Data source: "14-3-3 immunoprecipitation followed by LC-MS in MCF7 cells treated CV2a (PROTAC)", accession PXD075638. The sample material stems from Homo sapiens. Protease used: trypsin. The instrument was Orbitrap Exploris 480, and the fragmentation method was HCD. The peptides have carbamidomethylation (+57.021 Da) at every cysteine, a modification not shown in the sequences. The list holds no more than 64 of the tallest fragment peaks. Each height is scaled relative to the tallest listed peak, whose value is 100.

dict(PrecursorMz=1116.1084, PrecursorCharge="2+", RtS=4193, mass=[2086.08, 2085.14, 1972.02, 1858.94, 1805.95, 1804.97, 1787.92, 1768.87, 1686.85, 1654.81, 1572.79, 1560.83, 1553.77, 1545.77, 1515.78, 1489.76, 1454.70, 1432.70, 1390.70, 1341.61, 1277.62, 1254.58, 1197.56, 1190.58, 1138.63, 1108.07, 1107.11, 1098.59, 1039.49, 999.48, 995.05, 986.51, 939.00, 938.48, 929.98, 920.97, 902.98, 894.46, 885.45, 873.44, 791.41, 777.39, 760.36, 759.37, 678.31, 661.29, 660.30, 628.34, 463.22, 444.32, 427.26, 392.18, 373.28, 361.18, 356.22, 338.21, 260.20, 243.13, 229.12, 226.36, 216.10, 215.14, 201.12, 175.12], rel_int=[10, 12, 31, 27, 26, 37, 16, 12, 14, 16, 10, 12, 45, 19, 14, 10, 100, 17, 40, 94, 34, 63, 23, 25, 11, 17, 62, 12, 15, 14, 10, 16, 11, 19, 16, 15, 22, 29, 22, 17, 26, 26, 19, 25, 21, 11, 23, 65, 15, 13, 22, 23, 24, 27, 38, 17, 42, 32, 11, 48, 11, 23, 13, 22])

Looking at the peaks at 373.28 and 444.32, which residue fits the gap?
Observed 71.04, residue mass 71.04, matched to alanine (A).

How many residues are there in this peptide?
Number of residues: 20.

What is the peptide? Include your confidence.
EILAPFPVRDETFGNTALLK 0.99

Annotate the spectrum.
215.14,a(2)
243.13,b(2)
260.20,y(2)
338.21,b(3)-H2O
356.22,b(3)
373.28,y(3)
427.26,b(4)
444.32,y(4)
885.45,b(16)-H2O 2+
894.46,b(16) 2+
902.98,y(16) 2+
920.97,b(17)-H2O 2+
929.98,b(17) 2+
986.51,b(18) 2+
995.05,y(18) 2+
1107.11,parent-H2O 2+
1138.63,b(10)
1515.78,b(13)
1560.83,y(14)
1572.79,b(14)
1686.85,b(15)
1787.92,b(16)
1804.97,y(16)
1858.94,b(17)
1972.02,b(18)
2085.14,y(19)-NH3
Likely interfering peptide: DLYANTVLSGGTTM[Oxidation]YPGIADR [z=2] - y(1) 175.12, b(2) 229.12, y(3) 361.18, b(3) 392.18, b(4) 463.22, y(6) 628.34, b(6) 678.31, y(7) 791.41, y(9) 1039.49, y(11) 1197.56, y(12) 1254.58, y(13) 1341.61, y(14) 1454.70, y(15) 1553.77, y(16) 1654.81